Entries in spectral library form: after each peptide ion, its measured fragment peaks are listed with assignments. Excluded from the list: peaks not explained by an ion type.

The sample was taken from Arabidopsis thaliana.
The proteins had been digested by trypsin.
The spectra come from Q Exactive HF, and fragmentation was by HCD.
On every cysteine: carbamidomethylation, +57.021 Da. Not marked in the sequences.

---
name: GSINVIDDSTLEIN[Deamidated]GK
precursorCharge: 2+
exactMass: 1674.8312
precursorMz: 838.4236
peak_list:
- [129.1021, 61, "y1-18"]
- [147.1125, 32, "y1"]
- [186.1239, 190, "y2-18"]
- [201.1239, 26, "internal SI"]
- [204.1342, 168, "y2"]
- [214.1185, 167, "internal NV"]
- [228.1352, 207, "internal IN"]
- [230.1510, 27, "a3"]
- [240.1341, 204, "b3-18"]
- [258.1446, 87, "b3"]
- [319.1612, 420, "y3"]
- [327.2026, 88, "internal INV"]
- [355.1599, 28, "b4-17"]
- [372.1871, 243, "b4"]
- [432.2469, 223, "y4"]
- [443.2614, 129, "a5"]
- [453.2461, 122, "b5-18"]
- [454.2298, 293, "b5-17"]
- [471.2550, 331, "b5"]
- [543.2803, 26, "y5-18"]
- [561.2864, 138, "y5"]
- [566.3281, 30, "b6-18"]
- [584.3401, 78, "b6"]
- [674.3695, 63, "y6"]
- [775.4114, 67, "y7"]
- [862.4500, 123, "y8"]
- [1002.4745, 64, "b10"]
- [1092.5066, 617, "y10"]
- [1205.5892, 999, "y11"]
- [1304.6564, 183, "y12"]
- [1418.6946, 107, "y13"]
Reliability: 99%

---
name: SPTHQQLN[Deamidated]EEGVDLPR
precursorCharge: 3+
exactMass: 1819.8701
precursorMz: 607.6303
peak_list:
- [102.0557, 207, "imm E"]
- [110.0717, 285, "imm H"]
- [157.0982, 77, "a2"]
- [175.1190, 217, "y1"]
- [185.0919, 64, "b2"]
- [201.1235, 66, "internal LN[Deamidated]-28"]
- [217.0815, 82, "internal N[Deamidated]E-28"]
- [229.1183, 70, "internal LN[Deamidated]"]
- [241.0815, 82, "internal EE-18"]
- [245.0772, 192, "internal N[Deamidated]E"]
- [255.1452, 174, "y2-17"]
- [259.0923, 77, "internal EE"]
- [272.1706, 366, "y2"]
- [340.1599, 178, "b6^2"]
- [358.1605, 59, "internal LN[Deamidated]E"]
- [385.2559, 693, "y3"]
- [423.1972, 68, "b4"]
- [445.7017, 62, "b8-17^2"]
- [454.2155, 211, "b8^2"]
- [500.2830, 999, "y4"]
- [518.7358, 69, "b9^2"]
- [599.3505, 231, "y5"]
- [611.7685, 55, "b11^2"]
- [656.3715, 996, "y6"]
- [679.3135, 357, "b6"]
- [767.4065, 81, "y7-18"]
- [785.4164, 446, "y7"]
- [792.3927, 218, "b7"]
- [907.4224, 193, "b8"]
- [914.4579, 218, "y8"]
- [1029.4781, 242, "y9"]
- [1036.4711, 191, "b9"]
- [1222.5308, 59, "b11"]
Reliability: 99%

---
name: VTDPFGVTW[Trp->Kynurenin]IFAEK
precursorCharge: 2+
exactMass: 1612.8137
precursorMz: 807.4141
peak_list:
- [120.0810, 217, "imm F"]
- [129.1023, 77, "y1-18"]
- [130.0863, 43, "y1-17"]
- [147.1128, 130, "y1"]
- [173.1286, 224, "a2"]
- [183.1131, 208, "b2-18"]
- [185.0922, 128, "internal DP-28"]
- [201.1238, 221, "b2"]
- [213.0868, 161, "internal DP"]
- [217.0818, 25, "internal TD"]
- [217.1336, 436, "internal PF-28"]
- [245.1282, 300, "internal PF"]
- [258.1448, 101, "y2-18"]
- [276.1546, 114, "y2"]
- [292.1277, 29, "internal TW[Trp->Kynurenin]"]
- [298.1387, 408, "b3-18"]
- [302.1494, 183, "internal PFG"]
- [316.1496, 208, "b3"]
- [347.1921, 239, "y3"]
- [360.1550, 127, "internal DPF"]
- [401.2190, 249, "internal PFGV"]
- [405.2146, 34, "internal TW[Trp->Kynurenin]I"]
- [413.2032, 41, "b4"]
- [417.1760, 158, "internal DPFG"]
- [494.2621, 377, "y4"]
- [502.2659, 27, "internal PFGVT"]
- [560.2732, 32, "b5"]
- [599.2816, 25, "b6-18"]
- [601.3134, 24, "y10^2"]
- [607.3425, 132, "y5"]
- [617.2950, 146, "b6"]
- [649.8429, 999, "y11^2"]
- [692.3370, 26, "internal PFGVTW[Trp->Kynurenin]"]
- [698.3540, 28, "b7-18"]
- [707.3541, 80, "y12^2"]
- [716.3644, 102, "b7"]
- [779.3974, 25, "y6-18"]
- [797.4200, 196, "y6"]
- [898.4670, 731, "y7"]
- [997.5414, 213, "y8"]
- [1054.5581, 918, "y9"]
- [1201.6273, 374, "y10"]
- [1298.6750, 548, "y11"]
- [1413.7173, 183, "y12"]
Reliability: 90%

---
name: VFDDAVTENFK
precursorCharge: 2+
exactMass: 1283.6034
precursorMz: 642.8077
peak_list:
- [102.0556, 65, "imm E"]
- [120.0811, 934, "imm F"]
- [129.1024, 200, "y1-18"]
- [147.1125, 121, "y1"]
- [219.1493, 999, "a2"]
- [235.1073, 51, "internal FD-28"]
- [247.1438, 201, "b2"]
- [263.1016, 116, "internal FD"]
- [294.1801, 48, "y2"]
- [302.0978, 319, "internal DDA"]
- [362.1704, 54, "b3"]
- [378.1272, 162, "internal FDD"]
- [408.2221, 185, "y3"]
- [449.1655, 41, "internal FDDA"]
- [537.2665, 67, "y4"]
- [548.2329, 66, "b5"]
- [638.3148, 327, "y5"]
- [737.3740, 313, "y6"]
- [808.4151, 164, "y7"]
- [923.4548, 220, "y8"]
- [1038.4777, 769, "y9"]
- [1185.5433, 132, "y10"]
Reliability: 99%